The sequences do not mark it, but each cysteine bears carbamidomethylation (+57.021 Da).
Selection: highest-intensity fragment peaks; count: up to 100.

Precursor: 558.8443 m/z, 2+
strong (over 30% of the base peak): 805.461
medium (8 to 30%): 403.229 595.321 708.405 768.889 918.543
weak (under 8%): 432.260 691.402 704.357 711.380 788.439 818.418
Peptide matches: {"VVIPIYSLGR": "secure"}
Mods: none | Theoretical neutral mass: 1115.6703 Da | Mass error: +3.4 ppm | Bond coverage: 5 of 9 | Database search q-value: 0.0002 | Measured neutral mass: 1115.674 Da | Residues whose order the peaks leave open: S7-R10
Annotated peaks:
432.26	y4
595.32	y5
708.41	y6
805.46	y7
403.23	y7(2+)
918.54	y8
788.44	y7-NH3

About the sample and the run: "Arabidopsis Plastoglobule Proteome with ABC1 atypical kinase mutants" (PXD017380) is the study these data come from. Sample species: Arabidopsis thaliana. Recorded for this sample: strain: Col-0; time: 2.5 weeks growth; medium: soil, 16 hour photoperiod. Digest: trypsin. Acquired on Q Exactive.